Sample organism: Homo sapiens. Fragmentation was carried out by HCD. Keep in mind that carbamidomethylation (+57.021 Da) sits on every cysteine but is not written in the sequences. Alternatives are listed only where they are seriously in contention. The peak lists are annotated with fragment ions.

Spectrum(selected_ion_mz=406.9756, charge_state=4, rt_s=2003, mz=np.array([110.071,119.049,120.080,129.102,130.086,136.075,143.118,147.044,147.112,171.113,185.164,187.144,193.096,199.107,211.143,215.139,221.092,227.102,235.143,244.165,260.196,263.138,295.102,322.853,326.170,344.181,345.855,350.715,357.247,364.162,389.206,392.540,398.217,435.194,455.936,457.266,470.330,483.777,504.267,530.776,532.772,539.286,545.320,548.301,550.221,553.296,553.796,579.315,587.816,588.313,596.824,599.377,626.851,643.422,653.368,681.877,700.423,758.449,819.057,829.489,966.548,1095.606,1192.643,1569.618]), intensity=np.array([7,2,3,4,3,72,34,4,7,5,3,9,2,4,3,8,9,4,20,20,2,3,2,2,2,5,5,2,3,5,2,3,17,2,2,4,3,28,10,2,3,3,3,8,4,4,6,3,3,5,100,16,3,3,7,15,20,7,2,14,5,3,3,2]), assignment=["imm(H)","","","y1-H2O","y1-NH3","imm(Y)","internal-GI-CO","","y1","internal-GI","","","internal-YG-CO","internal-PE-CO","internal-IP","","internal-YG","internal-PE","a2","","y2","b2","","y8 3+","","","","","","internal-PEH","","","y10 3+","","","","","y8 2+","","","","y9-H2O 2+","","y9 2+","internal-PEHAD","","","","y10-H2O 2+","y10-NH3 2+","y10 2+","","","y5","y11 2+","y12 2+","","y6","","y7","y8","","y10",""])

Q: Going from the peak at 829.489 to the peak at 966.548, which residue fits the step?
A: Here the gap is 137.059, a match for histidine (H) with its residue mass of 137.059.

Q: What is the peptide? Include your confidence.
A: VYGIPEHADNLRLK
Assignment confidence: 0.99

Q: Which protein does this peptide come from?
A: Neutral alpha-glucosidase AB (GANAB, Q14697), residues 256 to 269.

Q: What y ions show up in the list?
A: y1, y2, y5, y6, y7, y8, y9, y10, y11 and y12.